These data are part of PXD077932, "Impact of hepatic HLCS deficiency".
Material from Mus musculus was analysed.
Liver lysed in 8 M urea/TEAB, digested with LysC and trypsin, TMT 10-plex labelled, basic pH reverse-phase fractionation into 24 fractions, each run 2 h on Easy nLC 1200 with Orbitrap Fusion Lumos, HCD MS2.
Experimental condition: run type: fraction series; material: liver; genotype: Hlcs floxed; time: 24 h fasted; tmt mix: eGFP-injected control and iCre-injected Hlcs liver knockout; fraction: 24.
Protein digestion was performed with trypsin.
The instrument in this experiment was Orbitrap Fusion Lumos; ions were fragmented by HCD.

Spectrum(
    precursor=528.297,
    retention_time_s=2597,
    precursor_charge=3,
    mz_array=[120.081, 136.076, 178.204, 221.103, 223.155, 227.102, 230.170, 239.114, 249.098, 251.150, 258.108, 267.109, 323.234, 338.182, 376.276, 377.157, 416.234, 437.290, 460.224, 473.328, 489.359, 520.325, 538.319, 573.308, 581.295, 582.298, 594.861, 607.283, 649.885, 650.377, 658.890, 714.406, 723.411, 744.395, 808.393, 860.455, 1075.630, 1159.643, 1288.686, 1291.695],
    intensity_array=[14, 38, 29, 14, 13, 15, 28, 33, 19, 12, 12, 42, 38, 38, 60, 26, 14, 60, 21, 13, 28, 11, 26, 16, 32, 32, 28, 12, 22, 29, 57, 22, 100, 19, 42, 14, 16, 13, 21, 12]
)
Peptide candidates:
1) HEQISDLDRLK(+229.16), confident
Molecular formula: C65[13C]4H116N19[15N]O22
Theoretical neutral mass: 1581.8678 Da
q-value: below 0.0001
Protein match: Tripeptidyl-peptidase 2 (Tpp2, Q64514)
Residues whose order the peaks leave open: S5-D6, L7-D8
Identified fragments:
cleaved tag	230.17
a2	239.11
b2-H2O	249.10
int(EQ)	258.11
b2	267.11
y3^2	323.23
y1	376.28
b3-H2O	377.16
y5^2	437.29
y2	489.36
y7^2	538.32
y8^2	594.86
y9-H2O^2	649.89
y9-NH3^2	650.38
y9^2	658.89
y10-H2O^2	714.41
y10^2	723.41
y7	1075.63